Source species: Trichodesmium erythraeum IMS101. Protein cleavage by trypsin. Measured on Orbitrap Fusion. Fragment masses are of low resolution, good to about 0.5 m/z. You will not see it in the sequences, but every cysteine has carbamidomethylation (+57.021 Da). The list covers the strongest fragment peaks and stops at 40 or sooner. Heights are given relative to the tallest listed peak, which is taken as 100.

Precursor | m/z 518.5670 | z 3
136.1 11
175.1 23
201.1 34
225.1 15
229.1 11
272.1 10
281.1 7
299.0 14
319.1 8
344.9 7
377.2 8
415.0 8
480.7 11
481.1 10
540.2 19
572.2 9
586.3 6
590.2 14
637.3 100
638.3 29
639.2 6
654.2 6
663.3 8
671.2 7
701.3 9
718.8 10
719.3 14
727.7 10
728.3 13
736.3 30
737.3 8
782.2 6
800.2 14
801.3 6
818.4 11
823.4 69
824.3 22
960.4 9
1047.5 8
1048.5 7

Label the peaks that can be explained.
136.1: imm Y, 175.1: y1+, 201.1: a2+, 229.1: b2+, 272.1: y2-H2O+, 319.1: y5++, 377.2: y3+, 480.7: y8++, 540.2: y4+, 637.3: y5+, 638.3: y5+ M+1, 654.2: y11-H2O++, 663.3: y11++, 718.8: y12-H2O++, 728.3: y12++, 736.3: y6+, 737.3: y6+ M+1, 818.4: b7+, 823.4: y7+, 824.3: y7+ M+1, 960.4: y8+, 1047.5: y9+, 1048.5: y9+ M+1

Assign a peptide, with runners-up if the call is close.
VEDYSHSVPYSDR
Confidence: 0.99

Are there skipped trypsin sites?
No missed sites.

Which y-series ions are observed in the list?
y1, y3, y4, y5, y6, y7, y8, y9, y11 and y12.